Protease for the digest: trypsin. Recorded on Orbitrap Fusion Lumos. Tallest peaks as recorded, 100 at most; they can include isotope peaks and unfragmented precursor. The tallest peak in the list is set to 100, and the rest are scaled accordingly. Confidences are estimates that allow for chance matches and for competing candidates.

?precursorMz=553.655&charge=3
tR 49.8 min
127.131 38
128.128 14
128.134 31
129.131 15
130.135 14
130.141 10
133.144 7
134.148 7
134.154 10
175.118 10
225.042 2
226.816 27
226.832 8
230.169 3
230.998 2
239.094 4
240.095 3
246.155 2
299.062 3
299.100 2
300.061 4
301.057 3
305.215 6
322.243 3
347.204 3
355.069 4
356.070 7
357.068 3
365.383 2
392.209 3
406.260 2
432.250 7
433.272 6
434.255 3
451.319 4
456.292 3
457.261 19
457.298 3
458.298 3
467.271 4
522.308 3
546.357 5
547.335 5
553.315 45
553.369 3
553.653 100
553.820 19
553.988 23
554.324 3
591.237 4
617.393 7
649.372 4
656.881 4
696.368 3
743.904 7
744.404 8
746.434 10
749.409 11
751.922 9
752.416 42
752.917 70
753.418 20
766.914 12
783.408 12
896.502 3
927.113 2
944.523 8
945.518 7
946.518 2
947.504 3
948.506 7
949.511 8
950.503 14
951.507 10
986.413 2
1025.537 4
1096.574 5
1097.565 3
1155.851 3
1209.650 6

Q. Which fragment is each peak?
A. y1 +R 175.118, y2 +A 246.155, y3 +T 347.204, y8^2 457.261, b1 +(tmtpro)-Q 433.272, b2 +L 546.357, b3 +A 617.393, b4 +E 746.434, b9^2 656.881, y7-NH3 783.408, y7-NH3^2 392.209, y9-NH3 1025.537, y10-NH3 1096.574, y11-NH3 1209.650, precursor^3 553.653, tag ion 305.215, tag reporter 127.131, tag reporter 128.128, tag reporter 128.134, tag reporter 129.131, tag reporter 130.135, tag reporter 130.141, tag reporter 133.144, tag reporter 134.148, tag reporter 134.154, precursor^3 iso1 553.988, precursor^3 iso2 554.324

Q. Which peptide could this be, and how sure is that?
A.
1. (tmtpro)-QLAELPRAETAR (99%)

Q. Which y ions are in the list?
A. y1, y2, y3 and y8.